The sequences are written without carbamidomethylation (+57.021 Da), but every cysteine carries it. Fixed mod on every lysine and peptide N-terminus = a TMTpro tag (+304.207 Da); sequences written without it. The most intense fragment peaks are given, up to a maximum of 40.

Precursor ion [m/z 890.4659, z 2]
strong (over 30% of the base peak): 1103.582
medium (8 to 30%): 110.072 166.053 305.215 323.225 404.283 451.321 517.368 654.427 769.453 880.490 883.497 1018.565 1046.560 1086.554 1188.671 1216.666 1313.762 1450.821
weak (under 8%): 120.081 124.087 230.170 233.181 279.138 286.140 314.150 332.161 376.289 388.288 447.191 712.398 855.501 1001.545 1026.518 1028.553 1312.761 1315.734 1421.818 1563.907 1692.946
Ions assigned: 166.05 = y1, 279.14 = y2, 404.28 = b1, 517.37 = b2, 654.43 = b3, 769.45 = b4, 883.50 = b5, 1046.56 = b6, 1103.58 = b7, 1216.67 = b8, 1315.73 = b9, 447.19 = y4-H2O, 1028.55 = b6-H2O, 1086.55 = b7-NH3, 376.29 = a1, 855.50 = a5, 1018.57 = a6, 1188.67 = a8, 286.14 = internal VEG, 110.07 = imm(H), 305.22 = intact tag
Leading candidate: VIHDNYGIVEGLM(ox) (secure, 99%)
Modifications: oxidation on M13
Chemical formula: C73[13C]7H127N17[15N]2O24S
Precursor mass error: -1.4 ppm
Bonds covered: 11 of 12
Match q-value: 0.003
Species: Python bivittatus
Peptide ends: one end was not made by the enzyme
Stretches of unproven order: E10-G11

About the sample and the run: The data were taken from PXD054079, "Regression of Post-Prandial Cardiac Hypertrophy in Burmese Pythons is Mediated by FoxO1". The sample derives from Python bivittatus. Sample conditions: material: heart ventricle tissue; mixed: pooled feeding timepoints (TMT multiplex). Protein digestion was performed with trypsin. Measurements were performed with Q Exactive HF-X as the instrument. Fragments with a clear isotope pattern were recalculated as singly charged ions.